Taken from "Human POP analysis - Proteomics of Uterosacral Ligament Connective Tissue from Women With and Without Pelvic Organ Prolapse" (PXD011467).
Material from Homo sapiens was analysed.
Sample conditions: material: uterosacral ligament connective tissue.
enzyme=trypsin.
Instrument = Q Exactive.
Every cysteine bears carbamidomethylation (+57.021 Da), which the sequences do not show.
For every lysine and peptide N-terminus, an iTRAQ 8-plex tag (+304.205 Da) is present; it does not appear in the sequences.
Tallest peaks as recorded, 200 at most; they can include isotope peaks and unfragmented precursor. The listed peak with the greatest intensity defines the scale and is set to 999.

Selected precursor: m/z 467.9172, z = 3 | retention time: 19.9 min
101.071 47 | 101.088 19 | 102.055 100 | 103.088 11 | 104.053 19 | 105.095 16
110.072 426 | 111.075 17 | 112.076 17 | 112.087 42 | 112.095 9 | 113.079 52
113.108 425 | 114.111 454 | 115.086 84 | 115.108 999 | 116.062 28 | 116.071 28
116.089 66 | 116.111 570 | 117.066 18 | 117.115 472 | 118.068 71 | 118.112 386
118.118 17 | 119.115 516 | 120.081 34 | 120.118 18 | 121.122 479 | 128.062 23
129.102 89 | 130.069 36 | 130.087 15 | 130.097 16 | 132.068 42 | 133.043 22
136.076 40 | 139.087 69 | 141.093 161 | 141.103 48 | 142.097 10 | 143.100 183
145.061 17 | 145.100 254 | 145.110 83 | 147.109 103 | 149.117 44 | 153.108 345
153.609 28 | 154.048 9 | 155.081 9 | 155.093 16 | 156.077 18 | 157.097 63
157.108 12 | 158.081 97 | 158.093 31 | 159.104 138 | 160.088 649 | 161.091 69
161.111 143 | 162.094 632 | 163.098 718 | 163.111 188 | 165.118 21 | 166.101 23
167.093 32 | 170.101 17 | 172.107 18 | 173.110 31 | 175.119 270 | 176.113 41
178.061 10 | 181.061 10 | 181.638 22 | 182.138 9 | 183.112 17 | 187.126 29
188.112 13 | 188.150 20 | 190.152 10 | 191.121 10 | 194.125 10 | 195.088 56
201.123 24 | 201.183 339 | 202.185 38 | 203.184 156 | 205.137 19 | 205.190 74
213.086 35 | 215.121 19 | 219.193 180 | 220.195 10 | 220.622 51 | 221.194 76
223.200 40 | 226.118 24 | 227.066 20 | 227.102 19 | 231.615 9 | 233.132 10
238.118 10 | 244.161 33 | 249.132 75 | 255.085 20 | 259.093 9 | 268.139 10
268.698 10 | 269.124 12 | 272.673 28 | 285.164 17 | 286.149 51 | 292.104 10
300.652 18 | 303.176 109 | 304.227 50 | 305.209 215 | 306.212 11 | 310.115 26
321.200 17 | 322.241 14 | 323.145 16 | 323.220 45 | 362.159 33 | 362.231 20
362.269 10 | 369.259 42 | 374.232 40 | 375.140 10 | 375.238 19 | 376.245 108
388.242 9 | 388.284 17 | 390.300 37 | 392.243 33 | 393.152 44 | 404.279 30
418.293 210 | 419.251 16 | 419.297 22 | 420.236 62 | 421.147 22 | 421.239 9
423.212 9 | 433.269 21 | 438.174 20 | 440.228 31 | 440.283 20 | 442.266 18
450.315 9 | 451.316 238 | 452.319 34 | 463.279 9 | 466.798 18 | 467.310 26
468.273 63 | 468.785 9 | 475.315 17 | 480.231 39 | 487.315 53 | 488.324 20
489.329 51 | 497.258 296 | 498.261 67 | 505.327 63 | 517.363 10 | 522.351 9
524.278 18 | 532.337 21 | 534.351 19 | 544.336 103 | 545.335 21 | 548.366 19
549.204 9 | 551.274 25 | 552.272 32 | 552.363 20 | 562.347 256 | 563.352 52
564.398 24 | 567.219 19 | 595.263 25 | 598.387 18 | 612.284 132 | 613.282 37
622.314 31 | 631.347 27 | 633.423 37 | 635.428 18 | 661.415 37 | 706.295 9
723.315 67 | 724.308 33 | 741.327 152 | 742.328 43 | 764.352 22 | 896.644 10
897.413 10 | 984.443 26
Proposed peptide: LSGVEDGHQR
P(correct): 99%
Mods: only the fixed ones; Formula: C51[13C]7H96N19[15N]O20; Calculated monoisotopic mass: 1400.7315 Da; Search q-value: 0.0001; From protein: Collagen alpha-1(XV) chain (COL15A1, P39059); Protein positions: 124-133
Fragment matches: 101.071 imm Q; 102.055 imm E; 110.072 imm H; 111.075 imm H 13C; 112.087 imm R-NH3; 113.108 reporter; 114.111 reporter; 115.108 reporter; 116.111 reporter; 117.115 reporter; 118.112 reporter; 118.118 reporter; 119.115 reporter; 120.118 reporter; 121.122 reporter; 157.108 y1-H2O+; 158.093 y1-NH3+; 175.119 y1+; 220.622 y3++; 249.132 y4++; 285.164 y2-H2O+; 286.149 y2-NH3+; 303.176 y2+; 310.115 internal DGH; 323.145 internal GHQ; 362.159 y6-H2O++; 390.300 a1+; 418.293 b1+; 419.297 b1+ 13C; 423.212 y3-NH3+; 438.174 internal DGHQ; 440.228 y3+; 480.231 y4-NH3+; 487.315 b2-H2O+; 497.258 y4+; 498.261 y4+ 13C; 505.327 b2+; 534.351 a3+; 544.336 b3-H2O+; 545.335 b3-H2O+ 13C; 562.347 b3+; 563.352 b3+ 13C; 595.263 y5-NH3+; 612.284 y5+; 613.282 y5+ 13C; 633.423 a4+; 661.415 b4+; 723.315 y6-H2O+; 724.308 y6-NH3+; 741.327 y6+; 742.328 y6+ 13C; 897.413 y8+; 984.443 y9+